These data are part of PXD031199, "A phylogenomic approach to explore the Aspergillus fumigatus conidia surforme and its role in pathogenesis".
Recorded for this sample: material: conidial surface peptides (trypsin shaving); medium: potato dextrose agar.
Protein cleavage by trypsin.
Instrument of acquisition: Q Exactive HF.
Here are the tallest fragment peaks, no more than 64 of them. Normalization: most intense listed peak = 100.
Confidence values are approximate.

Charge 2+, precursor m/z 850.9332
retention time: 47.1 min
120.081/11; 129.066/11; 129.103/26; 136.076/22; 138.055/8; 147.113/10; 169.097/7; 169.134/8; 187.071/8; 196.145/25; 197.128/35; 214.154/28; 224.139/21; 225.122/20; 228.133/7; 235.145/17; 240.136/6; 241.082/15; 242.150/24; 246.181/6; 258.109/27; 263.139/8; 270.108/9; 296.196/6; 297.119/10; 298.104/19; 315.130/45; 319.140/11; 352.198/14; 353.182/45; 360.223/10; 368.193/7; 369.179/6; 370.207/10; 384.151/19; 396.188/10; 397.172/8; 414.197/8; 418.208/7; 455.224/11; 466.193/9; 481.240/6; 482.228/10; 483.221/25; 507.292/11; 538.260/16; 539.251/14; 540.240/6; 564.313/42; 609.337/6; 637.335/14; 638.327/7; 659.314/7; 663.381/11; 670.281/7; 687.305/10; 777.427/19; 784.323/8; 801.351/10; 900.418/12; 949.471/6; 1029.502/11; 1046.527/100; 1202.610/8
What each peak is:
147.113  y1+ +K
246.181  y2+ +V
360.223  y3+ +N
507.292  y4+ +F
564.313  y5+ +G
663.381  y6+ +V
777.427  y7+ +N
949.471  y9+ +GD
1046.527  y10+ +P
1202.610  y12+ +GV
242.150  b2+ +QL
370.207  b3+ +Q
129.103  y1-H2O+
1029.502  y10-NH3+
224.139  b2-H2O+
225.122  b2-NH3+
352.198  b3-H2O+
353.182  b3-NH3+
481.240  b4-H2O+
482.228  b4-NH3+
538.260  b5-H2O+
637.335  b6-H2O+
214.154  a2+
169.134  int(VP-CO)
187.071  int(EG)
197.128  int(VP)
258.109  int(QE)
270.108  int(PGD)
297.119  int(QEG-H2O)
315.130  int(QEG)
319.140  int(GFN)
369.179  int(VPGD)
384.151  int(PGDN)
414.197  int(QEGV)
418.208  int(NVGF)
483.221  int(PGDNV)
540.240  int(PGDNVG)
120.081  immonium F
Top hit: QLQEGVPGDNVGFNVK - confident, 99%
Chemical formula: C74H117N21O25; Share of listed intensity explained: 72%; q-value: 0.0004; Precursor neutral mass: 1699.852 Da; Specificity: one end was not made by the enzyme